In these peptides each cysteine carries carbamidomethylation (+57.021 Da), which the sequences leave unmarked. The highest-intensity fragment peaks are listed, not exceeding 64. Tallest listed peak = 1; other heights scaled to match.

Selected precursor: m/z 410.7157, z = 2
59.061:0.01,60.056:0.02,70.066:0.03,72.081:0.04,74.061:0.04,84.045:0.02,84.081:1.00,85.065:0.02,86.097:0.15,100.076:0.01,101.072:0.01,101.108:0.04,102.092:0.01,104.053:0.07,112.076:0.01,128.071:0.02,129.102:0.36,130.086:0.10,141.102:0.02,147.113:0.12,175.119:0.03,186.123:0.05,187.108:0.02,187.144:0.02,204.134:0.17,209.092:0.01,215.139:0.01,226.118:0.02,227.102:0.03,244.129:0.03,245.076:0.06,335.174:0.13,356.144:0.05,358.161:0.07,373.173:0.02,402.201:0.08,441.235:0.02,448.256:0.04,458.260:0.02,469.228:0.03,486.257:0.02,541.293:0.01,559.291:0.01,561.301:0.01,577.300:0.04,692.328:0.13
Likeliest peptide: KDEIMGK
Certainty: 0.99
PTMs: none | Chemical formula: C34H61N9O12S | Calculated monoisotopic mass: 819.4160 Da | Error: +1.0 ppm | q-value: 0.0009 | Source protein: 3-hydroxybutyryl-CoA dehydrogenase (HMP0721_1665, E6MHW0) | Protein's organism: Pseudoramibacter alactolyticus | Neutral mass: 819.417 Da
Peak labels:
59.061:0.01 "unknown",60.056:0.02 "unknown",70.066:0.03 "unknown",72.081:0.04 "unknown",74.061:0.04 "unknown",84.045:0.02 "Imm-E-18",84.081:1.00 "Imm-K-17",85.065:0.02 "unknown",86.097:0.15 "Imm-L/I",100.076:0.01 "unknown",101.072:0.01 "unknown",101.108:0.04 "a1",102.092:0.01 "unknown",104.053:0.07 "Imm-M",112.076:0.01 "unknown",128.071:0.02 "unknown",129.102:0.36 "y1-18",130.086:0.10 "y1-17",141.102:0.02 "unknown",147.113:0.12 "y1",175.119:0.03 "unknown",186.123:0.05 "y2-18",187.108:0.02 "y2-17",187.144:0.02 "unknown",204.134:0.17 "y2",209.092:0.01 "unknown",215.139:0.01 "unknown",226.118:0.02 "b2-18",227.102:0.03 "b2-17",244.129:0.03 "b2",245.076:0.06 "unknown",335.174:0.13 "y3",356.144:0.05 "b3-17",358.161:0.07 "DEI internal",373.173:0.02 "b3",402.201:0.08 "parent-17^2+",441.235:0.02 "unknown",448.256:0.04 "y4",458.260:0.02 "a4",469.228:0.03 "b4-17",486.257:0.02 "b4",541.293:0.01 "unknown",559.291:0.01 "y5-18",561.301:0.01 "unknown",577.300:0.04 "y5",692.328:0.13 "y6"

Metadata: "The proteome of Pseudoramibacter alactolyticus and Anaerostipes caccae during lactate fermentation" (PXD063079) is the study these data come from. Organisms in this study: Anaerostipes caccae and Pseudoramibacter alactolyticus. Experimental condition: material: cells; time: mid-exponential phase. Digested with trypsin. Fragmentation: HCD; instrument: Q Exactive.